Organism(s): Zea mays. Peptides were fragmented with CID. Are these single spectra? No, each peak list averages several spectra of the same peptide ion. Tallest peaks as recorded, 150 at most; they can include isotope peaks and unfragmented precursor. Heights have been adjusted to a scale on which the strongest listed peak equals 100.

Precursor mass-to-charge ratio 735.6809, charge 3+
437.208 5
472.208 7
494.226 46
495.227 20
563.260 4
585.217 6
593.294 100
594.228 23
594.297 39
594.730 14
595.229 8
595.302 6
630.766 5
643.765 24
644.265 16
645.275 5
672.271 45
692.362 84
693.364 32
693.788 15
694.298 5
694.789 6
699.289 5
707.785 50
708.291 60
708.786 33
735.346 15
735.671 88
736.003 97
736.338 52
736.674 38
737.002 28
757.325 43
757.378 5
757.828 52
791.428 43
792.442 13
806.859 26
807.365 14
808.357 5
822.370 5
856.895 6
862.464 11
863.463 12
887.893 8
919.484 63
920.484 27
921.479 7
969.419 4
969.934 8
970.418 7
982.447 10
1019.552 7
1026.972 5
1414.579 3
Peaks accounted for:
437.208  y3 +FDR
494.226  y4 +G
593.294  y5 +V
692.362  y6 +V
791.428  y7 +V
862.464  y8 +A
919.484  y9 +G
822.370  y15++
887.893  y16++ +M
969.419  y17++ +Y
594.228  b10++
643.765  b11++ +V
672.271  b12++ +G
1414.579  b13 +A
707.785  b13++
757.325  b14++ +V
806.859  b15++ +V
585.217  b10-H2O++
735.671  p+++
495.227  y4 13C
594.297  y5 13C
594.730  b10++ 13C
595.229  b10++ 13C2
595.302  y5 13C2
644.265  b11++ 13C
693.364  y6 13C
708.291  b13++ 13C
708.786  b13++ 13C2
736.003  p+++ 13C
736.338  p+++ 13C2
736.674  p+++ 13C3
757.828  b14++ 13C
792.442  y7 13C
807.365  b15++ 13C
863.463  y8 13C
920.484  y9 13C
921.479  y9 13C2
969.934  y17++ 13C
Best match: PGLYMEHDEDVGAVVVGFDR (near certain)
Mods: none; Formula: C97H145N25O32S; Cleavages seen: 11 of 19; Order taken from the database: P1-L3, E6-D10, F18-R20